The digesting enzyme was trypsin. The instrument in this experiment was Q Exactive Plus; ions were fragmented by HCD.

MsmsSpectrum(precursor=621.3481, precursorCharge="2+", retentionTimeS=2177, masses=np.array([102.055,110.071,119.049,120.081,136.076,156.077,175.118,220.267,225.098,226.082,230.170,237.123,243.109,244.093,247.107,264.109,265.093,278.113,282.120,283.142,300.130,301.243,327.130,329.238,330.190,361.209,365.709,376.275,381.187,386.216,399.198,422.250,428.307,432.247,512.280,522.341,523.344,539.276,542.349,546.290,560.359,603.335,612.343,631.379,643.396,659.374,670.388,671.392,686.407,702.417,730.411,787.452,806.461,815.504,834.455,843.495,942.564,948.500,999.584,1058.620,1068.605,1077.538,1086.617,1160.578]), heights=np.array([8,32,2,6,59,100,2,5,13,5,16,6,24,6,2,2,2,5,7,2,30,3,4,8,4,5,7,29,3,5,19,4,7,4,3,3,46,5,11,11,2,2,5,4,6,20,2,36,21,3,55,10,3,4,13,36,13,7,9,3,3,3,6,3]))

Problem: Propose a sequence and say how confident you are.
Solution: (+229.16)-MANLAIVGSH (99%)

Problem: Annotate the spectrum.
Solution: imm. H 110.071 | y1 156.077 | y2-H2O 225.098 | whole tag 230.170 | y2 243.109 | y3-H2O 282.120 | y3 300.130 | b1 361.209 | y4-H2O 381.187 | y4 399.198 | b2 432.247 | y5 512.280 | b3 546.290 | precursor-H2O^2 612.343 | a4 631.379 | b4 659.374 | a5 702.417 | b5 730.411 | a6 815.504 | b6 843.495 | b7 942.564 | b8 999.584 | a9 1058.620 | b9-H2O 1068.605 | b9 1086.617

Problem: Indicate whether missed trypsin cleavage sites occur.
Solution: Missed cleavages: none.

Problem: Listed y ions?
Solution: y1, y2, y3, y4 and y5.

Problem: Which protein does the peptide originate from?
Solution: Alpha-1,4 glucan phosphorylase (DQK91_00720, A0A6P1ZKK9), residues 452 to 461.

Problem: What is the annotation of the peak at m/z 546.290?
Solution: m/z 546.290 is assigned as b3, that is, the first 3 residues (MAN), charge 1+.